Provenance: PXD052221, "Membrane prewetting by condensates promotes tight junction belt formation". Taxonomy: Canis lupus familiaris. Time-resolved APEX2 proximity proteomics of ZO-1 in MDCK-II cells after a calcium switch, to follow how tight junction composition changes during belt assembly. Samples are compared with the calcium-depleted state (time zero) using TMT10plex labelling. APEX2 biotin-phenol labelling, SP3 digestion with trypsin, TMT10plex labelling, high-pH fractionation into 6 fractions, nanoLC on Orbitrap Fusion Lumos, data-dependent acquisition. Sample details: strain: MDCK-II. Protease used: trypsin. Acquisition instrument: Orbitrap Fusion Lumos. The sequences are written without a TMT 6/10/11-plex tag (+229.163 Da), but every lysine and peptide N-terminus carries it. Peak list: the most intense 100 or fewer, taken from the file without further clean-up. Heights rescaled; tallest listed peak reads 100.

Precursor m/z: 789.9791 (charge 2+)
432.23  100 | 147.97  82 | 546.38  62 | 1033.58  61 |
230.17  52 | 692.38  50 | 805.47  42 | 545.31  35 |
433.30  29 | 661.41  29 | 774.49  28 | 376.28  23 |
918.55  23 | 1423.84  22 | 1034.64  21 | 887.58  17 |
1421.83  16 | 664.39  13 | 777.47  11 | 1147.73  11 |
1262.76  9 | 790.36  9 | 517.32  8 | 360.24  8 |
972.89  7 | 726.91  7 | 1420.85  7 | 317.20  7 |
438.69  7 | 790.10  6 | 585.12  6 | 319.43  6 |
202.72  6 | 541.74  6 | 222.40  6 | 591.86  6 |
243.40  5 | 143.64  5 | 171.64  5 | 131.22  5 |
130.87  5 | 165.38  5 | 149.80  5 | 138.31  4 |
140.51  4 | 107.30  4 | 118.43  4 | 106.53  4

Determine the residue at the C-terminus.
That is lysine (K).

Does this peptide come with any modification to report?
No, none to report.

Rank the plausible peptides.
SDIFLLDLGK - 99%

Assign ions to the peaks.
ion	m/z
intact tag	230.17
b(1)	317.20
y(1)	376.28
b(2)	432.23
y(2)	433.30
a(3)	517.32
b(3)	545.31
y(3)	546.38
y(4)	661.41
a(4)	664.39
b(4)	692.38
y(5)	774.49
a(5)	777.47
b(5)	805.47
y(6)	887.58
b(6)	918.55
b(7)	1033.58
y(7)	1034.64
y(8)	1147.73
y(9)	1262.76

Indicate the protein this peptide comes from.
Villin like (VILL, A0A8C0RES4), residues 272 to 281.

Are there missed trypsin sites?
Zero.

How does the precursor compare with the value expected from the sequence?
With a calculated m/z of 789.9790, the error comes to +0.1 ppm.

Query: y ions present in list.
y1, y2, y3, y4, y5, y6, y7, y8 and y9.